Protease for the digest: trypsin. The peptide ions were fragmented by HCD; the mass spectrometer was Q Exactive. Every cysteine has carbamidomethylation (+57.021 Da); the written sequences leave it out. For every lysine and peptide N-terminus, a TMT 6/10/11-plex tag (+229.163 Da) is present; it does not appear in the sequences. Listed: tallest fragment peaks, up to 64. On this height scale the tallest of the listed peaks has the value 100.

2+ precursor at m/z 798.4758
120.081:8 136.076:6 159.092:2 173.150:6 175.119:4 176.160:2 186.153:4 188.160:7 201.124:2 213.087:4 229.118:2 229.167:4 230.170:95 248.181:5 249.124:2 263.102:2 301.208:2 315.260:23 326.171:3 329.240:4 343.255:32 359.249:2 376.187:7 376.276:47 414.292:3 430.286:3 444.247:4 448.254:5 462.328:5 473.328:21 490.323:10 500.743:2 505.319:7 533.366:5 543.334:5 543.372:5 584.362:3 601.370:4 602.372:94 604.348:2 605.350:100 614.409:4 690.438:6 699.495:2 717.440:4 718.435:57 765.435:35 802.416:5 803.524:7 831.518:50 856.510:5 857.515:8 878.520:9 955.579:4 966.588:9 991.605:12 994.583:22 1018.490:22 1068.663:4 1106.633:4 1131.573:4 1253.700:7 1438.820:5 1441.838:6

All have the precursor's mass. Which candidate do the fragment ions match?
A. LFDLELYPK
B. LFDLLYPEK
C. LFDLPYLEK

B, i.e. LFDLLYPEK. How many b and y ions does each candidate match? 10 for A, 14 for B and 10 for C.

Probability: 0.99
Assignments:
* 376.276 = y1
* 505.319 = y2
* 602.372 = y3
* 765.435 = y4
* 878.520 = y5
* 991.605 = y6
* 1106.633 = y7
* 1253.700 = y8
* 343.255 = b1
* 490.323 = b2
* 605.350 = b3
* 718.435 = b4
* 831.518 = b5
* 994.583 = b6
* 359.249 = y1-NH3
* 584.362 = y3-H2O
* 315.260 = a1
* 462.328 = a2
* 690.438 = a4
* 803.524 = a5
* 966.588 = a6
* 201.124 = internal DL-CO
* 229.118 = internal DL
* 263.102 = internal FD
* 376.187 = internal FDL
* 120.081 = immonium F
* 136.076 = immonium Y
* 230.170 = tag ion